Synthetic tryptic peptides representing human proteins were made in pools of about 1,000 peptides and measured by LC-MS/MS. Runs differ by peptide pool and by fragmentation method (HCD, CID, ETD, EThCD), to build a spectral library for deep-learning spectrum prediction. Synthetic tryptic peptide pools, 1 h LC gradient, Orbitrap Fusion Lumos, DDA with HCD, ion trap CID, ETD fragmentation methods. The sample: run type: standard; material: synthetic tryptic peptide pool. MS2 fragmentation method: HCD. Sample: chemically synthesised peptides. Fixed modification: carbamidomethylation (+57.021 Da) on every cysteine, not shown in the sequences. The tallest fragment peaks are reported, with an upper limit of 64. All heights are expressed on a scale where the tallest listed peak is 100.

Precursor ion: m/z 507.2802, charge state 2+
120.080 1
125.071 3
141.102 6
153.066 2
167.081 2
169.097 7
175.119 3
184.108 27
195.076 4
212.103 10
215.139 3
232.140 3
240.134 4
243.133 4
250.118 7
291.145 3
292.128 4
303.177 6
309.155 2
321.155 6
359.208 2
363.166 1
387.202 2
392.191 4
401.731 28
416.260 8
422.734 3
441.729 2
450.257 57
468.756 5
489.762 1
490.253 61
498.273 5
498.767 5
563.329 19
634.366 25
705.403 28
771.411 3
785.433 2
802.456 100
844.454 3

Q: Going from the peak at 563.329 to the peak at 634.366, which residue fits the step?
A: Gap: 71.037 | Match: alanine (A) | Residue mass: 71.037

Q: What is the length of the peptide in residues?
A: Residues: 10.

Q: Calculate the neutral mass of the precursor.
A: Subtract 1.00728 from the m/z and multiply the result by 2: 1012.546 Da.

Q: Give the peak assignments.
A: 802.46 y8, 450.26 y9++, 401.73 y8++, 705.40 y7, 184.11 a2, 634.37 y6, 563.33 y5, 212.10 b2, 416.26 y4, 169.10 int PA, 303.18 y3, 141.10 int PA-CO, 498.77 parent-NH3++, 498.27 parent-H2O++, 240.13 int PAA, 292.13 b3-NH3, 195.08 b2-NH3, 291.15 b3-H2O, 175.12 y1, 232.14 y2, 309.16 b3, 785.43 y8-NH3, 387.20 int PAAF, 363.17 b4-NH3, 120.08 imm(F)

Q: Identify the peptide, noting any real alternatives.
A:
1) NPPAAFLAGR | almost certain

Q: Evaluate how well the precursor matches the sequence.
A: The calculated m/z is 507.2800, so the error is +0.4 ppm.

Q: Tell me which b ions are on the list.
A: b2 and b3.